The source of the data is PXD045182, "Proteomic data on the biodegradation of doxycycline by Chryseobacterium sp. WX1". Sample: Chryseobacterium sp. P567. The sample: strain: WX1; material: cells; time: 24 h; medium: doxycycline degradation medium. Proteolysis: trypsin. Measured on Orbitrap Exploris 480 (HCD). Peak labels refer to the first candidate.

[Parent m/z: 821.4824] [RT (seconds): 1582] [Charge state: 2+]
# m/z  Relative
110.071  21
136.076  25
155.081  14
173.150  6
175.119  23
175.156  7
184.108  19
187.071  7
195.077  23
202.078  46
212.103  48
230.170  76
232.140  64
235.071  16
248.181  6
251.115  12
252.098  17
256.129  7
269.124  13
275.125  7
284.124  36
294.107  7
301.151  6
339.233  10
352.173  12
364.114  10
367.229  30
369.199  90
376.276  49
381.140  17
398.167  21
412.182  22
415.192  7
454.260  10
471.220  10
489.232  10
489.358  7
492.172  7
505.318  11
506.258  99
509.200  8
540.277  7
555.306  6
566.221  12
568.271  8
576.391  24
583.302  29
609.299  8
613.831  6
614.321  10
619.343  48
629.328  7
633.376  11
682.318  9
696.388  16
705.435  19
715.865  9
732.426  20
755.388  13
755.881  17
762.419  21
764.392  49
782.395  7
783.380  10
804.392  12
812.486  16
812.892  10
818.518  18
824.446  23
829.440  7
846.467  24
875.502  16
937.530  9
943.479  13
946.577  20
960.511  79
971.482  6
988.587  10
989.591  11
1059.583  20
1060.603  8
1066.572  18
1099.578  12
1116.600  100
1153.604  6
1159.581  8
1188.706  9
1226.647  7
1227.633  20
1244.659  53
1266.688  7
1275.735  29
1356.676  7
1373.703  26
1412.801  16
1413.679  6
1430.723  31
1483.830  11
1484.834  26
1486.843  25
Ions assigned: 376.276: y1 +K(tmt), 489.358: y2 +L, 576.391: y3 +S, 705.435: y4 +E, 818.518: y5 +L, 946.577: y6 +Q, 1188.706: y8 +EI, 1275.735: y9 +S, 367.229: b1 +(tmt)-H, 454.260: b2 +S, 583.302: b3 +E, 696.388: b4 +I, 824.446: b5 +Q, 937.530: b6 +L, 1066.572: b7 +E, 1153.604: b8 +S, 1266.688: b9 +L, 339.233: a1, 555.306: a3, 110.071: immonium H, 230.170: tag ion
Call: (tmt)-HSEIQLESLK(tmt)
Confidence: high, 99%
Mods: a TMT 6/10/11-plex tag on the N-terminus and a TMT 6/10/11-plex tag on K10
Calculated monoisotopic mass: 1640.9503 Da
Error: -0.0 ppm
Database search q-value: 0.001
Residues the ladder does not order: none